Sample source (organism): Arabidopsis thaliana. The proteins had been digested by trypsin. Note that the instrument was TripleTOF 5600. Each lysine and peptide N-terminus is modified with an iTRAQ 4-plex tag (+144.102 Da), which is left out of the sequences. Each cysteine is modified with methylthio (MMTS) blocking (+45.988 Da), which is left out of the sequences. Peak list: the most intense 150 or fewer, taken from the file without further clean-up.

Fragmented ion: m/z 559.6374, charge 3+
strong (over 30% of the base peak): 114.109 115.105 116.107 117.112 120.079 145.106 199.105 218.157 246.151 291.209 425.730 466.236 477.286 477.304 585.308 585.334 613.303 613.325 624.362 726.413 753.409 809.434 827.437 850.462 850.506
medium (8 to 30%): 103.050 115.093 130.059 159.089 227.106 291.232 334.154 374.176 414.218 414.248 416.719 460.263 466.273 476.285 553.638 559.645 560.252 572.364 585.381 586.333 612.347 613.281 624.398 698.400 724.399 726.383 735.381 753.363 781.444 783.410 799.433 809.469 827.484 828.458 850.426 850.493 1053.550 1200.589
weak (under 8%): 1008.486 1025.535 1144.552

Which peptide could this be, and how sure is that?
TYGFLTPEFWK (firm, 99%)

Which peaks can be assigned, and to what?
y1+ = 291.209 | y5++ = 425.730 | y3+ = 624.362 | b3+ = 466.236 | y2+ = 477.286 | b6+ = 827.437 | y5+ = 850.462 | b6-H2O+ = 809.434 | b4+ = 613.303 | reporter = 117.112 | a4+ = 585.308 | immonium F = 120.079 | a1+ = 218.157 | b1+ = 246.151 | reporter = 115.105 | tag ion = 145.106 | reporter = 114.109 | reporter = 116.107 | internal-TP = 199.105 | y4+ = 753.409 | b8+ = 1053.550 | b5+ = 726.383 | p-H2O+++ = 553.638 | immonium W = 159.089 | y2-NH3+ = 460.263 | y4-H2O+ = 735.381 | b9+ = 1200.589 | y5-H2O++ = 416.719 | internal-FW = 334.154 | a8+ = 1025.535

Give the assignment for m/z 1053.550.
m/z 1053.550, ion b8+, the first 8 residues (TYGFLTPE), charge 1+.